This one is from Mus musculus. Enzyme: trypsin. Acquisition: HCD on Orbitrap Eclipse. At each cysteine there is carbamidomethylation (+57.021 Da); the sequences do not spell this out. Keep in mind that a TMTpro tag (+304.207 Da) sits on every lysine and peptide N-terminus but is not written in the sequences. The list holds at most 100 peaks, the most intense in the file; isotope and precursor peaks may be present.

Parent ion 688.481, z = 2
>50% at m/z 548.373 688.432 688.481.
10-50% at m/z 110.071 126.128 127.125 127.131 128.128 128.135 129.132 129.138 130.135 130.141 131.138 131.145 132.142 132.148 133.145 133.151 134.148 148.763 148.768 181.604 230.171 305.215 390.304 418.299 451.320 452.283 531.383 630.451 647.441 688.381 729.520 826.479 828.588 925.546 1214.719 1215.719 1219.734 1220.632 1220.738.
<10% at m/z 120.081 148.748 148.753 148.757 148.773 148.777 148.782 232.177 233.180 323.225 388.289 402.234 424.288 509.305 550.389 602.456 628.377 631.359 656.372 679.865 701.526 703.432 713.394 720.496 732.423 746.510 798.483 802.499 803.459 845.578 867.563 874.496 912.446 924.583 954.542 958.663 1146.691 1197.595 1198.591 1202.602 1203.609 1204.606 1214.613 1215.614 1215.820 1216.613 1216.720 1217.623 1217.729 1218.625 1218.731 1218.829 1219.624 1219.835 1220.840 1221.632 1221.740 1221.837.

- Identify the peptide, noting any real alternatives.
  LLVVVPK
P(correct): 0.99

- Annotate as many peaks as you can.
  {"126.128": "reporter", "127.125": "reporter", "127.131": "reporter", "128.128": "reporter", "128.135": "reporter", "129.132": "reporter", "129.138": "reporter", "130.135": "reporter", "130.141": "reporter", "131.138": "reporter", "131.145": "reporter", "132.142": "reporter", "132.148": "reporter", "133.145": "reporter", "133.151": "reporter", "134.148": "reporter", "305.215": "whole tag", "390.304": "a1", "418.299": "b1", "451.320": "y1", "531.383": "b2", "548.373": "y2", "602.456": "a3", "630.451": "b3", "647.441": "y3", "688.481": "precursor(2+)", "701.526": "a4", "729.520": "b4", "746.510": "y4", "828.588": "b5", "845.578": "y5", "958.663": "y6"}

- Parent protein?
  V-type proton ATPase subunit C 1 (Atp6v1c1, Q9Z1G3), residues 185 to 191.

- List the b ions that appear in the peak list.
  b1, b2, b3, b4 and b5.

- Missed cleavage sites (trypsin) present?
  Count: 0.

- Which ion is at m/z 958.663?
  The identity of the m/z 958.663 peak is y6: the last 6 residues (LVVVPK), charge 1+.